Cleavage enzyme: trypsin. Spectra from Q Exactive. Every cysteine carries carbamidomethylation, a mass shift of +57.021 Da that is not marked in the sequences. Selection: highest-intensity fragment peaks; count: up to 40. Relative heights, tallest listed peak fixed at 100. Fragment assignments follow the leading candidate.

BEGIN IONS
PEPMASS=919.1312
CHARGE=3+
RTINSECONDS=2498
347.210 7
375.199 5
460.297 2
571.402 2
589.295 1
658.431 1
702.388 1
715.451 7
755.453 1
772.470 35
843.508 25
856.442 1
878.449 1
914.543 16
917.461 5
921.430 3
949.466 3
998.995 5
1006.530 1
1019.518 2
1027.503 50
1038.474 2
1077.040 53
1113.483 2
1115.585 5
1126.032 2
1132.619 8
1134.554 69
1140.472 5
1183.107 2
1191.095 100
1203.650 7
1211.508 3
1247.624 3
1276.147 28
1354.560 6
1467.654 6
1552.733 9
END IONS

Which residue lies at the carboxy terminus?
R, arginine.

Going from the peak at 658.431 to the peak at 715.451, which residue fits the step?
The spacing of 57.020 matches glycine (G), whose residue mass is 57.021.

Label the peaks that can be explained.
y5 571.402 | y6 +S 658.431 | y7 +G 715.451 | y8 +G 772.470 | y9 +A 843.508 | y10 +A 914.543 | y11 +W(+31.99) 1132.619 | y12 +A 1203.650 | y17^2 917.461 | y18^2 +Y 998.995 | y19^2 +G 1027.503 | y20^2 +V 1077.040 | y21^2 +D 1134.554 | y22^2 +L 1191.095 | y23^2 +I 1247.624 | y24^2 +G 1276.147 | b4 375.199 | b7 +LDV 702.388 | b14 1552.733 | b16^2 +AW(+31.99) 921.430 | y8-NH3 755.453 | y11-NH3 1115.585 | y21-NH3^2 1126.032 | a4 347.210

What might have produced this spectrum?
1. GFGILDVGYRSEEEAW(+31.99)AAGGSGILLR: 90%

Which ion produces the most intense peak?
The ion y22^2 accounts for m/z 1191.095: the last 22 residues (LDVGYRSEEEAWAAGGSGILLR), charge 2+.

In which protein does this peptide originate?
Photosystem II stability/assembly factor HCF136, chloroplastic (HCF136, O82660), residues 332 to 357 (shared; other genes: 3).